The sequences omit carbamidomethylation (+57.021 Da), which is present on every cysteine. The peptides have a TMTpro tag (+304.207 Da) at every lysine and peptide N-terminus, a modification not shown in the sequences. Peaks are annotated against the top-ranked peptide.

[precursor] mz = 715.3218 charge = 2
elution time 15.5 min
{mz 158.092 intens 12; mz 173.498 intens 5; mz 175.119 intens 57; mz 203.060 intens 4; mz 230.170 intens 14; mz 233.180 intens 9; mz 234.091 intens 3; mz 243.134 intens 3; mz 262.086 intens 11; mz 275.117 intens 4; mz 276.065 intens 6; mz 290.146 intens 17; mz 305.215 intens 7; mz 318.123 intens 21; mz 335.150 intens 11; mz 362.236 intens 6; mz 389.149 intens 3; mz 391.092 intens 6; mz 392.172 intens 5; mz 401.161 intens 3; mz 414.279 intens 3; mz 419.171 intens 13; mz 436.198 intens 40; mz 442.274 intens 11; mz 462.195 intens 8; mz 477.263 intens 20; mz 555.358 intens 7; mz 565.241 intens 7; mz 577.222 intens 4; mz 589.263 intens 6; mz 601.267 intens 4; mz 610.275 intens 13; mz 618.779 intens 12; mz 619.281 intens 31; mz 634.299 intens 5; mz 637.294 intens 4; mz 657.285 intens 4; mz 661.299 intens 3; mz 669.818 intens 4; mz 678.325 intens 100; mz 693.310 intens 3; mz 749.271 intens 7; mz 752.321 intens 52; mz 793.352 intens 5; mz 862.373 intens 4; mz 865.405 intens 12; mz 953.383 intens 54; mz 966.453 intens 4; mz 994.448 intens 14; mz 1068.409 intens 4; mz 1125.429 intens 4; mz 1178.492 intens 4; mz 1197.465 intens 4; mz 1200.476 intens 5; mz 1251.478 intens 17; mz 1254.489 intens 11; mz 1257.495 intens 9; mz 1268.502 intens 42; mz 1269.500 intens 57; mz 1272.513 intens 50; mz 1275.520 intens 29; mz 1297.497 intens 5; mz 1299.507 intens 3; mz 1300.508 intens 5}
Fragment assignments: y1 (175.12) | y2 (335.15) | y3 (436.20) | y4 (565.24) | y5 (678.33) | y6 (793.35) | y7 (953.38) | y8 (1068.41) | b1 (362.24) | b2 (477.26) | b3 (637.29) | b4 (752.32) | b5 (865.41) | b6 (994.45) | y1-NH3 (158.09) | y2-NH3 (318.12) | y3-NH3 (419.17) | y5-NH3 (661.30) | b3-H2O (619.28) | a6 (966.45) | internal-TC-CO (234.09) | internal-LE (243.13) | internal-TC (262.09) | internal-DC (276.07) | internal-CDL (389.15) | internal-DCD (391.09) | intact tag (305.22)
Interpretation: GDCDLETCR - 99%
Chemical formula: C49[13C]7H93N15[15N]2O22S2
Calculated monoisotopic mass: 1428.6298 Da
Mass error: -0.5 ppm
Matched intensity: 56%
Bond coverage: 8 of 8
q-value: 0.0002
Precursor neutral mass: 1428.629 Da

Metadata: The analysed material came from Rattus norvegicus. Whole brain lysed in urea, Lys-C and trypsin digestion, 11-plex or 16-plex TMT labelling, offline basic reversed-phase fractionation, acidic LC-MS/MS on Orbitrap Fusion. Sample conditions: material: whole brain. Digestion was done with trypsin. Instrument: Orbitrap Fusion (fragmentation by HCD).